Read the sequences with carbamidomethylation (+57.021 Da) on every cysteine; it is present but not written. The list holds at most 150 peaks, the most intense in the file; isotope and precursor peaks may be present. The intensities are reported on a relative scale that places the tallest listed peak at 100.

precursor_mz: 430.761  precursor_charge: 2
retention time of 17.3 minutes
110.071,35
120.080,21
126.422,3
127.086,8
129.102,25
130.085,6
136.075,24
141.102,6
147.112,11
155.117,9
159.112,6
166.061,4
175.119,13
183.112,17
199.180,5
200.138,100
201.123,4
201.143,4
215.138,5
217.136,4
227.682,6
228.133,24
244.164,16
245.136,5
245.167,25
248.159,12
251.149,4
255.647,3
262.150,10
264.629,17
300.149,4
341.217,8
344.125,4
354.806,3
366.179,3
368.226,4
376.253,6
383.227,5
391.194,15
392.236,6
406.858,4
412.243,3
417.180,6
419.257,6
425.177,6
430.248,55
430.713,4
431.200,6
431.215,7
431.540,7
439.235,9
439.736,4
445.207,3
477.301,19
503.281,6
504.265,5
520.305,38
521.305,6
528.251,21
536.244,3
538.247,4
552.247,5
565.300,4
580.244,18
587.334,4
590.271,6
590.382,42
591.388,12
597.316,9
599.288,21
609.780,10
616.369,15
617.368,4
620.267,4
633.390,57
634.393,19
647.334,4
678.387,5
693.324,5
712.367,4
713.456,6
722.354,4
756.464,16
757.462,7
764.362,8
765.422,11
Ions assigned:
* 147.112 = y1
* 248.159 = y2
* 419.257 = y3
* 520.305 = y4
* 633.390 = y5
* 228.133 = b2
* 341.217 = b3
* 129.102 = y1-H2O
* 130.085 = y1-NH3
* 503.281 = y4-NH3
* 616.369 = y5-NH3
* 200.138 = a2
* 201.143 = a2 isotope
* 521.305 = y4 isotope
* 617.368 = y5-NH3 isotope
* 634.393 = y5 isotope
Plausible peptides: {"NLLTK[Carbamyl]TK": "90%"}
Molecular formula: C37H69N11O12
Backbone bonds with an ion: 5 of 6
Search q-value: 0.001
Taxon: Homo sapiens
Precursor neutral mass: 859.507 Da

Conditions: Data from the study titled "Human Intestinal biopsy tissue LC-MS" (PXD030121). The sample derives from Homo sapiens. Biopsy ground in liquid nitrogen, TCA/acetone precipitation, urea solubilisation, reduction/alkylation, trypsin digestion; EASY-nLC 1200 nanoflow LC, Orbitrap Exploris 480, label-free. The sample: material: colon biopsy tissue; clinical group: severe ulcerative colitis; treatment: none (no infliximab history). Digestion: trypsin. Fragment spectra were generated by HCD and measured on Orbitrap Exploris 480.